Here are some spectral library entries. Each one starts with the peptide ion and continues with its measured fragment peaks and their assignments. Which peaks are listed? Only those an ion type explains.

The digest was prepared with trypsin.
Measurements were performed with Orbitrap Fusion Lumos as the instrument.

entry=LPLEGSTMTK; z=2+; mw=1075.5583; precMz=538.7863
| MZ | relative abundance | ion |
| ----- | ----- | ----- |
| 129.102 | 5 | y1-H2O |
| 130.086 | 3 | y1-NH3 |
| 147.113 | 6 | y1 |
| 183.149 | 39 | a2 |
| 211.144 | 24 | b2 |
| 215.139 | 2 | LE-CO internal |
| 230.150 | 2 | y2-H2O |
| 243.134 | 2 | LE internal |
| 248.160 | 7 | y2 |
| 324.228 | 2 | b3 |
| 340.186 | 8 | PLE internal |
| 379.201 | 2 | y3 |
| 397.208 | 2 | PLEG internal |
| 453.267 | 2 | b4 |
| 480.248 | 3 | y4 |
| 529.777 | 1 | precursor-H2O++ |
| 567.276 | 5 | y5 |
| 606.296 | 1 | y6-H2O |
| 624.301 | 27 | y6 |
| 735.335 | 9 | y7-H2O |
| 753.342 | 57 | y7 |
| 848.413 | 4 | y8-H2O |
| 866.426 | 57 | y8 |
| 945.471 | 7 | y9-H2O |
| 963.480 | 100 | y9 |
//
Match confidence: very high

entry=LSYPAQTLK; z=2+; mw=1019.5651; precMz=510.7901
| MZ | relative abundance | ion |
| ----- | ----- | ----- |
| 129.102 | 4 | y1-H2O |
| 130.086 | 2 | y1-NH3 |
| 136.076 | 69 | imm Y |
| 147.113 | 5 | y1 |
| 169.097 | 2 | PA internal |
| 173.128 | 11 | a2 |
| 183.112 | 3 | b2-H2O |
| 197.128 | 3 | TL-H2O internal |
| 201.123 | 9 | b2 |
| 215.139 | 2 | TL internal |
| 260.196 | 1 | y2 |
| 297.155 | 10 | PAQ internal |
| 346.177 | 4 | b3-H2O |
| 361.244 | 6 | y3 |
| 398.200 | 7 | PAQT internal |
| 471.289 | 2 | y4-H2O |
| 472.276 | 2 | y4-NH3 |
| 489.303 | 5 | y4 |
| 560.340 | 11 | y5 |
| 639.381 | 5 | y6-H2O |
| 657.392 | 100 | y6 |
| 802.439 | 2 | y7-H2O |
| 820.455 | 26 | y7 |
| 889.473 | 2 | y8-H2O |
| 907.486 | 13 | y8 |
//
Match confidence: very high

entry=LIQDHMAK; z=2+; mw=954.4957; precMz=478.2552
| MZ | relative abundance | ion |
| ----- | ----- | ----- |
| 101.071 | 8 | imm Q |
| 110.071 | 72 | imm H |
| 129.102 | 22 | y1-H2O |
| 130.086 | 8 | y1-NH3 |
| 147.113 | 21 | y1 |
| 199.180 | 100 | a2 |
| 218.149 | 6 | y2 |
| 225.098 | 14 | DH-CO internal |
| 227.176 | 15 | b2 |
| 253.093 | 8 | DH internal |
| 269.106 | 5 | HM internal |
| 340.145 | 5 | HMA internal |
| 349.190 | 12 | y3 |
| 356.167 | 5 | y6-H2O++ |
| 381.150 | 12 | QDH internal |
| 384.135 | 7 | DHM internal |
| 486.250 | 24 | y4 |
| 512.191 | 11 | QDHM internal |
| 601.272 | 26 | y5 |
| 711.323 | 24 | y6-H2O |
| 712.308 | 64 | y6-NH3 |
| 729.334 | 84 | y6 |
| 842.418 | 46 | y7 |
//
Match confidence: very high

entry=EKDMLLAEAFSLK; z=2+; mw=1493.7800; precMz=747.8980
| MZ | relative abundance | ion |
| ----- | ----- | ----- |
| 120.081 | 6 | imm F |
| 129.102 | 94 | y1-H2O |
| 130.086 | 9 | y1-NH3 |
| 147.113 | 19 | y1 |
| 201.087 | 5 | AE internal |
| 219.079 | 5 | DM-CO internal |
| 240.134 | 64 | b2-H2O |
| 247.074 | 13 | DM internal |
| 258.144 | 13 | b2 |
| 260.197 | 12 | y2 |
| 272.124 | 21 | AEA internal |
| 314.171 | 4 | LAE internal |
| 347.228 | 32 | y3 |
| 355.161 | 38 | b3-H2O |
| 360.158 | 20 | DML internal |
| 373.172 | 34 | b3 |
| 385.207 | 7 | LAEA internal |
| 473.242 | 8 | DMLL internal |
| 486.197 | 17 | b4-H2O |
| 494.297 | 27 | y4 |
| 504.210 | 9 | b4 |
| 565.334 | 34 | y5 |
| 589.301 | 7 | a5 |
| 599.281 | 14 | b5-H2O |
| 617.291 | 7 | b5 |
| 676.365 | 4 | y6-H2O |
| 683.373 | 15 | y12++ |
| 694.376 | 30 | y6 |
| 712.367 | 6 | b6-H2O |
| 730.381 | 11 | b6 |
| 765.413 | 84 | y7 |
| 860.494 | 4 | y8-H2O |
| 878.497 | 100 | y8 |
| 991.581 | 53 | y9 |
| 1122.623 | 31 | y10 |
| 1219.633 | 4 | y11-H2O |
| 1237.647 | 59 | y11 |
//
Match confidence: very high

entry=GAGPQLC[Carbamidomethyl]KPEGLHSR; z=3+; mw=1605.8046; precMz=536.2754
| MZ | relative abundance | ion |
| ----- | ----- | ----- |
| 101.071 | 16 | a2 |
| 129.066 | 7 | b2 |
| 283.138 | 7 | b4 |
| 399.210 | 8 | y3 |
| 462.255 | 9 | y8++ |
| 493.590 | 11 | y13+++ |
| 569.313 | 17 | y5 |
| 653.842 | 9 | y11-H2O++ |
| 662.840 | 13 | y11++ |
| 795.409 | 100 | y7 |
| 923.504 | 12 | y8 |
| 1083.532 | 28 | y9 |
| 1196.618 | 34 | y10 |
| 1307.654 | 40 | y11-NH3 |
| 1404.704 | 9 | y12-NH3 |
| 1421.728 | 61 | y12 |
| 1478.753 | 28 | y13 |
//
Match confidence: very high

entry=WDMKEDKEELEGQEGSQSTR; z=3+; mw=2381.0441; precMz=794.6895
| MZ | relative abundance | ion |
| ----- | ----- | ----- |
| 101.070 | 6 | imm Q |
| 102.054 | 8 | imm E |
| 159.091 | 51 | imm W |
| 175.118 | 11 | y1 |
| 186.087 | 8 | GQ internal |
| 215.139 | 6 | EL-CO internal |
| 243.133 | 6 | EL internal |
| 260.142 | 6 | MK internal |
| 302.111 | 19 | b2 |
| 363.200 | 14 | y3 |
| 373.170 | 8 | KED internal |
| 544.222 | 6 | b4-NH3 |
| 578.290 | 9 | y5 |
| 618.274 | 7 | y6-NH3 |
| 635.308 | 68 | y6 |
| 644.287 | 5 | b10-NH3++ |
| 746.340 | 10 | y7-H2O |
| 764.354 | 56 | y7 |
| 788.296 | 6 | b6-NH3 |
| 875.387 | 8 | y8-NH3 |
| 892.412 | 19 | y8 |
| 932.412 | 21 | y9-NH3 |
| 949.431 | 100 | y9 |
| 1040.988 | 5 | y18++ |
| 1060.459 | 18 | y10-H2O |
| 1078.479 | 30 | y10 |
| 1191.557 | 12 | y11 |
| 1320.619 | 8 | y12 |
//
Match confidence: very high